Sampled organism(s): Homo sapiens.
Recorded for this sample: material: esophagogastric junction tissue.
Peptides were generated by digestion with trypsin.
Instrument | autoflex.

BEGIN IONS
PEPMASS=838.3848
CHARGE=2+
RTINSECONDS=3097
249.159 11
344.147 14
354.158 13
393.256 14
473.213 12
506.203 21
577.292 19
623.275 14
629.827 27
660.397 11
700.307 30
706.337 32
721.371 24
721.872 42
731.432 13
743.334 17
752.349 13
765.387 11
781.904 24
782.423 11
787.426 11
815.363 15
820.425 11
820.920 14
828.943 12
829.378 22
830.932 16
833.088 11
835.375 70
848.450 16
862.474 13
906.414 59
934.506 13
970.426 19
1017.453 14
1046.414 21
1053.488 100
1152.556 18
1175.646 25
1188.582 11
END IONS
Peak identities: 249.159 a2; 506.203 b4-H2O; 577.292 y5; 623.275 b5; 700.307 y12++; 706.337 y6; 752.349 b6-H2O; 829.378 precursor-H2O++; 835.375 y7; 906.414 y8; 970.426 b8; 1053.488 y9; 1152.556 y10
Top hit: YISC(cam)VFAEESDLSR
Certainty: secure
Mods: carbamidomethylation on C4; Calculated monoisotopic mass: 1674.7559 Da; Bond coverage: 7 of 13; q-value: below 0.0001; Source protein: General transcription factor 3C polypeptide 1 (GTF3C1, Q12789); Location: 428-441; Protein's organism: Homo sapiens; Observed mass: 1674.755 Da; Residues whose order the peaks leave open: Y1-I2, S3-C4, S10-R14
Looks chimeric with: FSHEEIAMATVTALR/2 at m/z 838.42, with 660.397 y6; 743.334 b6; 862.474 y8; 1175.646 y11